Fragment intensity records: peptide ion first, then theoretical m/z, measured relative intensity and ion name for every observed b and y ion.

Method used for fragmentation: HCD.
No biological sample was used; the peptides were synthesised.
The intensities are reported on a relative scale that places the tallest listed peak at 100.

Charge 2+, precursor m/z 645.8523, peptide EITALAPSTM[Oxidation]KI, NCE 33
132.102 | 2% "y1"; 243.134 | 26% "b2"; 260.197 | 11% "y2"; 344.182 | 13% "b3"; 346.686 | 7% "y6^2+"
407.232 | 10% "y3"; 415.219 | 18% "b4"; 508.280 | 7% "y4"; 528.303 | 5% "b5"; 581.331 | 4% "y11^2+"
595.312 | 6% "y5"; 692.365 | 100% "y6"; 763.402 | 46% "y7"; 876.486 | 19% "y8"; 947.523 | 12% "y9"
1048.571 | 18% "y10"

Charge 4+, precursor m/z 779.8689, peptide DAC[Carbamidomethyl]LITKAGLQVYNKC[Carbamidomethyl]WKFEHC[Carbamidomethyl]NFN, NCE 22
347.102 | 67% "b3"; 848.735 | 67% "y20^3+"; 886.430 | 100% "y21^3+"; 924.125 | 67% "y22^3+"

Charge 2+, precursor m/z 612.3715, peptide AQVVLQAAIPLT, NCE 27
120.066 | 6% "y1"; 200.103 | 14% "b2"; 233.150 | 4% "y2"; 299.171 | 14% "b3"; 330.202 | 100% "y3"
398.240 | 8% "b4"; 443.286 | 7% "y4"; 511.324 | 7% "b5"; 585.361 | 2% "y6"; 639.382 | 6% "b6"
710.420 | 7% "b7"; 713.419 | 1% "y7"; 781.457 | 26% "b8"; 894.541 | 19% "b9"

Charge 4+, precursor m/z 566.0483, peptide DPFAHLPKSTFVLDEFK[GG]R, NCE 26
175.119 | 14% "y1"; 213.087 | 8% "b2"; 282.666 | 9% "y3^2+"; 347.188 | 6% "y4^2+"; 360.155 | 7% "b3"
404.701 | 19% "y5^2+"; 417.257 | 24% "y2"; 431.193 | 7% "b4"; 447.571 | 1% "b12^3+"; 452.570 | 2% "y10^3+"
453.745 | 3% "b8^2+"; 461.243 | 18% "y6^2+"; 485.266 | 6% "b13^3+"; 510.777 | 2% "y7^2+"; 523.608 | 6% "b14^3+"
547.785 | 9% "b10^2+"; 564.325 | 53% "y3"; 565.314 | 17% "y13^3+"; 568.251 | 7% "b5"; 611.000 | 4% "y14^3+"
621.319 | 64% "b11^2+"; 634.679 | 7% "y15^3+"; 670.854 | 100% "b12^2+"; 678.351 | 16% "y10^2+"; 681.336 | 18% "b6"
683.702 | 15% "y16^3+"; 693.368 | 40% "y4"; 696.358 | 4% "b17^3+"; 727.396 | 25% "b13^2+"; 742.399 | 4% "y11^2+"
778.388 | 3% "b7"; 784.909 | 33% "b14^2+"; 790.925 | 5% "y12^2+"; 808.395 | 88% "y5"; 849.430 | 9% "b15^2+"
906.483 | 3% "b8"; 921.479 | 22% "y6"; 1241.631 | 2% "b11"

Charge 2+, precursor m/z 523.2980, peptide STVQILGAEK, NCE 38
147.113 | 26% "y1"; 189.087 | 49% "b2"; 259.153 | 3% "y5^2+"; 276.155 | 30% "y2"; 288.155 | 3% "b3"
347.193 | 20% "y3"; 404.214 | 100% "y4"; 416.214 | 7% "b4"; 517.298 | 94% "y5"; 630.382 | 80% "y6"
758.441 | 52% "y7"; 857.509 | 34% "y8"

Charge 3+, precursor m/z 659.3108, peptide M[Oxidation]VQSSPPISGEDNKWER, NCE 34
175.119 | 6% "y1"; 247.111 | 12% "b2"; 304.162 | 2% "y2"; 375.170 | 9% "b3"; 490.241 | 6% "y3"
517.239 | 1% "y8^2+"; 560.755 | 7% "y9^2+"; 617.297 | 3% "y10^2+"; 618.336 | 2% "y4"; 665.823 | 21% "y11^2+"
714.349 | 100% "y12^2+"; 732.379 | 11% "y5"; 757.865 | 7% "y13^2+"; 801.381 | 4% "y14^2+"; 847.406 | 7% "y6"
976.448 | 2% "y7"; 1033.470 | 13% "y8"; 1120.502 | 34% "y9"; 1233.586 | 9% "y10"; 1330.639 | 22% "y11"
1427.691 | 7% "y12"

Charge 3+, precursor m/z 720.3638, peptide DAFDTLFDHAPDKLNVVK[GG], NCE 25
187.071 | 52% "b2"; 261.156 | 78% "y1"; 334.140 | 22% "b3"; 360.224 | 20% "y2"; 449.167 | 11% "b4"
513.801 | 5% "y8^2+"; 549.319 | 5% "y9^2+"; 550.214 | 12% "b5"; 567.249 | 5% "b10^2+"; 617.849 | 8% "y10^2+"
675.362 | 11% "y11^2+"; 748.896 | 31% "y12^2+"; 793.878 | 5% "b14^2+"; 805.438 | 27% "y13^2+"; 850.899 | 8% "b15^2+"
855.962 | 52% "y14^2+"; 900.434 | 17% "b16^2+"; 913.476 | 100% "y15^2+"; 949.968 | 33% "b17^2+"; 987.010 | 85% "y16^2+"
1026.594 | 15% "y8"; 1133.490 | 5% "b10"

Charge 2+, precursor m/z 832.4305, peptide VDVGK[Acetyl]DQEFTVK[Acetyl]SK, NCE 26
147.113 | 15% "y1"; 215.103 | 18% "b2"; 234.145 | 41% "y2"; 314.171 | 5% "b3"; 404.250 | 61% "y3"
503.319 | 17% "y4"; 541.298 | 21% "b5"; 604.366 | 29% "y5"; 647.338 | 8% "y10^2+"; 656.325 | 8% "b6"
675.849 | 29% "y11^2+"; 725.383 | 58% "y12^2+"; 751.435 | 25% "y6"; 784.384 | 6% "b7"; 880.477 | 35% "y7"
913.426 | 8% "b8"; 1008.536 | 25% "y8"; 1123.563 | 100% "y9"; 1293.668 | 21% "y10"; 1350.690 | 46% "y11"

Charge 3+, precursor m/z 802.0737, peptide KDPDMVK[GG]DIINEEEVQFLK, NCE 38
147.113 | 40% "y1"; 244.129 | 100% "b2"; 260.197 | 32% "y2"; 268.166 | 14% "y4^2+"; 407.265 | 38% "y3"
522.245 | 20% "b8^2+"; 535.324 | 29% "y4"; 634.392 | 23% "y5"; 686.318 | 39% "b6"; 763.435 | 16% "y6"
892.477 | 34% "y7"; 1021.520 | 23% "y8"; 1043.483 | 13% "b8"; 1135.563 | 49% "y9"; 1156.567 | 19% "b9"
1248.647 | 25% "y10"; 1476.758 | 13% "y12"

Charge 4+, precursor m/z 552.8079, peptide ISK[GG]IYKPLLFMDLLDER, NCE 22
175.119 | 1% "y1"; 201.123 | 5% "b2"; 210.098 | 1% "y3^2+"; 266.640 | 11% "y4^2+"; 304.162 | 16% "y2"
323.182 | 8% "y5^2+"; 380.695 | 3% "y6^2+"; 419.188 | 66% "y3"; 424.255 | 2% "b6^2+"; 439.936 | 1% "b10^3+"
443.261 | 3% "b3"; 446.216 | 5% "y7^2+"; 483.616 | 1% "b11^3+"; 519.750 | 1% "y8^2+"; 521.958 | 12% "b12^3+"
529.324 | 3% "b8^2+"; 532.273 | 65% "y4"; 556.345 | 6% "b4"; 559.653 | 2% "b13^3+"; 585.866 | 23% "b9^2+"
645.357 | 16% "y5"; 659.400 | 50% "b10^2+"; 719.409 | 7% "b5"; 724.920 | 8% "b11^2+"; 760.384 | 31% "y6"
782.434 | 100% "b12^2+"; 838.976 | 31% "b13^2+"; 847.504 | 2% "b6"; 891.424 | 5% "y7"; 1057.641 | 2% "b8"
1170.724 | 2% "b9"

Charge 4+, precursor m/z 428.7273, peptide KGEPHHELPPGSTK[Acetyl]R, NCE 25
175.119 | 2% "y1"; 223.640 | 2% "y3^2+"; 267.156 | 3% "y4^2+"; 310.159 | 3% "b8^3+"; 315.166 | 2% "b3"
342.510 | 6% "b9^3+"; 343.672 | 2% "b6^2+"; 344.193 | 2% "y6^2+"; 345.224 | 6% "y2"; 392.719 | 7% "y7^2+"
393.868 | 1% "b11^3+"; 408.193 | 16% "b7^2+"; 422.879 | 2% "b12^3+"; 446.272 | 11% "y3"; 464.735 | 100% "b8^2+"
513.262 | 27% "b9^2+"; 533.304 | 12% "y4"; 549.278 | 3% "b5"; 590.326 | 31% "y5"; 687.378 | 14% "y6"
928.464 | 4% "b8"

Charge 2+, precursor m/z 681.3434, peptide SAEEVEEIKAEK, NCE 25
147.113 | 25% "y1"; 159.076 | 51% "b2"; 276.155 | 10% "y2"; 288.119 | 38% "b3"; 347.193 | 33% "y3"
417.162 | 61% "b4"; 473.266 | 4% "y8^2+"; 475.287 | 29% "y4"; 516.230 | 27% "b5"; 537.787 | 20% "y9^2+"
588.372 | 21% "y5"; 602.309 | 100% "y10^2+"; 637.827 | 23% "y11^2+"; 645.273 | 11% "b6"; 717.414 | 31% "y6"
774.315 | 14% "b7"; 846.457 | 84% "y7"; 887.399 | 11% "b8"; 945.525 | 51% "y8"; 1015.494 | 1% "b9"
1074.568 | 31% "y9"; 1086.531 | 6% "b10"; 1203.610 | 17% "y10"; 1215.574 | 14% "b11"